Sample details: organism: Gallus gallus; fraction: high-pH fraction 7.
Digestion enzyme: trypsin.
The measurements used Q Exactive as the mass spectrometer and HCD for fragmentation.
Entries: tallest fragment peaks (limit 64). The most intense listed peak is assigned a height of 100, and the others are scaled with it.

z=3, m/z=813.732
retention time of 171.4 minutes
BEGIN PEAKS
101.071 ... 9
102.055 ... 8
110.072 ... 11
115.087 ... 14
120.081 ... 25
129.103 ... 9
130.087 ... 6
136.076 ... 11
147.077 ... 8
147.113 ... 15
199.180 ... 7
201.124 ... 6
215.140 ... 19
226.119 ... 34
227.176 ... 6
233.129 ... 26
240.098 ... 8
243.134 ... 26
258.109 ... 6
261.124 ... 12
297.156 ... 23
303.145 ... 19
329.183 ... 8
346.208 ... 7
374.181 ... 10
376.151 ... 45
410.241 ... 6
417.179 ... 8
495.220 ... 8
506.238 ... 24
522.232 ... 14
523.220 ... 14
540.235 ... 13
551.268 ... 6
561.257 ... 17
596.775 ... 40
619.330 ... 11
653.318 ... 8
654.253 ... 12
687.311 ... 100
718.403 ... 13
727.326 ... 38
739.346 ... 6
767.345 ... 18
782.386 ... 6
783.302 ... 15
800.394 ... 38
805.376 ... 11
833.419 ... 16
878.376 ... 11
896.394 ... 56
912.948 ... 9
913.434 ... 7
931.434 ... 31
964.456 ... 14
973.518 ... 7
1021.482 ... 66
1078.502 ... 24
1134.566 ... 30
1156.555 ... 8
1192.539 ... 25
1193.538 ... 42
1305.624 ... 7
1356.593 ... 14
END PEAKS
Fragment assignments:
- y1 +K, 147.11
- y3 +QA, 346.21
- y4 +C[+57.0215], 506.24
- y5 +I, 619.33
- y7 +DV, 833.42
- y8 +M, 964.46
- y9 +G, 1021.48
- y10 +L, 1134.57
- b7, 896.39
- b9^2 +PQ, 561.26
- b10 +A, 1192.54
- b10^2, 596.78
- b11 +I, 1305.62
- b11^2, 653.32
- y1-H2O, 129.10
- y1-NH3, 130.09
- b7-H2O, 878.38
- a1, 102.06
- a2, 201.12
- a3, 329.18
- internal-PQA, 297.16
- internal-IPQA, 410.24
- internal-LGMD, 417.18
- Q immonium, 101.07
- H immonium, 110.07
Top hit: [+42.0106]-SVQHEC[+57.0215]IPQAILGMDVIC[+57.0215]QAK (secure)
Monoisotopic mass: 2438.1756 Da
Share of listed intensity explained: 38%
Backbone bonds with an ion: 11 of 20
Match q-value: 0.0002
Precursor neutral mass: 2438.174 Da
Order not shown by the fragments: S1-I7, P8-Q9, D15-V16, Q19-A20